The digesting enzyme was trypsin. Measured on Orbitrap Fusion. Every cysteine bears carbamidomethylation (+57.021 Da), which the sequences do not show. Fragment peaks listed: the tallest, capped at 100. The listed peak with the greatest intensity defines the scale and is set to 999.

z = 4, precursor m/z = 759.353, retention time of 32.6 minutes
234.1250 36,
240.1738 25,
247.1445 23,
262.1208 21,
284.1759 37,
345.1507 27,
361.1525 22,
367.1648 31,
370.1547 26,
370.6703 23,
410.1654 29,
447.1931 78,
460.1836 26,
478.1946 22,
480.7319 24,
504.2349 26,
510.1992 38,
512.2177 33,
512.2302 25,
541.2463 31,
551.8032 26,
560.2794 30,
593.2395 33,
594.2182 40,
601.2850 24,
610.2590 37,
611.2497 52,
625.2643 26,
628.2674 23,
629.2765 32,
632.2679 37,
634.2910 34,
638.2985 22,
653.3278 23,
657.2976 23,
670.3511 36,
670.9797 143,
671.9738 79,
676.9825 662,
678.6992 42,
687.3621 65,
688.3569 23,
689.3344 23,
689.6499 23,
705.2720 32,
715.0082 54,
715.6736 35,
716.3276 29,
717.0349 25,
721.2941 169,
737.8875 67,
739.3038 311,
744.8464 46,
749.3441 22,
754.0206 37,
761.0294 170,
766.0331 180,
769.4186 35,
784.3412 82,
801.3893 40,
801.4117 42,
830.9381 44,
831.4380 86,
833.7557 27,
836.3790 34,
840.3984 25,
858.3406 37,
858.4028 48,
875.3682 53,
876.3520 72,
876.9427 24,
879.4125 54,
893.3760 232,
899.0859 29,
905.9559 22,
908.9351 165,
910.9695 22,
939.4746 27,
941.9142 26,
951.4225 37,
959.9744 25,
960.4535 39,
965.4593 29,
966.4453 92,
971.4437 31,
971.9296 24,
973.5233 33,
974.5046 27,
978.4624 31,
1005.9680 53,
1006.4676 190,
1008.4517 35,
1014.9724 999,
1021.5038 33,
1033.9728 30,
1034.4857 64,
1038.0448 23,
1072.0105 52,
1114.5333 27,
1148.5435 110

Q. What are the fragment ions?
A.
1014.97  y17++
676.98  y17+++
739.30  b6
893.38  b8
1006.47  b9
766.03  y20+++
721.29  b6-H2O
908.94  y15++
1148.54  y20++
966.45  y16++
876.35  b8-NH3
875.37  b8-H2O
1005.97  y17-H2O++
611.25  b5
858.40  y14++
744.85  y12++
801.41  y6
594.22  b5-NH3
801.39  y13++
510.20  b4
284.18  y2
234.13  a2
1021.50  y8
593.24  b5-H2O
978.46  a9
560.28  y4
345.15  b3-H2O
478.19  internal TM[Oxidation]TQ
262.12  b2

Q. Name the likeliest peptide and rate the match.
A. NFTM[Oxidation]TQPGLPDTNIQDHSGYLQFEHK 0.99

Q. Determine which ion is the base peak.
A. What appears at m/z 1014.9724 is y17++, namely the last 17 residues (PDTNIQDHSGYLQFEHK), charge 2+.